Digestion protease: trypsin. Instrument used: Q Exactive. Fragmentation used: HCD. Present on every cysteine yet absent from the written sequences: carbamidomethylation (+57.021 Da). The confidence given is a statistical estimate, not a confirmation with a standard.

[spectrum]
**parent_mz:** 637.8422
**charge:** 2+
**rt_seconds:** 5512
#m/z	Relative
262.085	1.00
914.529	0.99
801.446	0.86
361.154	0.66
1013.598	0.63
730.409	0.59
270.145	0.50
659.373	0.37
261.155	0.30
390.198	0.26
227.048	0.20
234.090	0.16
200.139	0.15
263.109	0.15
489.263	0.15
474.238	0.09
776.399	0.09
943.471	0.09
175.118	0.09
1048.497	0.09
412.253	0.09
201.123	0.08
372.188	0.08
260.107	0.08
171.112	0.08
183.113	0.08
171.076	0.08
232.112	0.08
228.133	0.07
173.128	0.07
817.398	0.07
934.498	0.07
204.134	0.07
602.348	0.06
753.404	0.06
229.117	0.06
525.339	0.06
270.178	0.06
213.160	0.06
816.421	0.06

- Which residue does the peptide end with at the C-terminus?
  That is lysine (K).

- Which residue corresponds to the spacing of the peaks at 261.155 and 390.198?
  A residue mass of 129.043, that of glutamate (E), matches the observed gap of 129.043.

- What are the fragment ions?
  y2 +GK (204.134), y3 +G (261.155), y4 +E (390.198), y5 +V (489.263), y6 +L (602.348), y7 +G (659.373), y8 +A (730.409), y9 +A (801.446), y10 +L (914.529), y11 +V (1013.598), b2 +TC (262.085), b3 +V (361.154), b4 +L (474.238), y4-H2O (372.188), a2 (234.090), internal GL (171.112), internal VE-CO (201.123), internal VL (213.160), internal VE (229.117), internal CV-CO (232.112), internal CV (260.107)

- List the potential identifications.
  TCVLAAGLVEGGK
Est. probability: 0.99
Competing matches: none

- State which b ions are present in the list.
  b2, b3 and b4.

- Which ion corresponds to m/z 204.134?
  The peak at m/z 204.134 belongs to y2, i.e. the last 2 residues (GK), charge 1+.

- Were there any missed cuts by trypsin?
  No site was missed.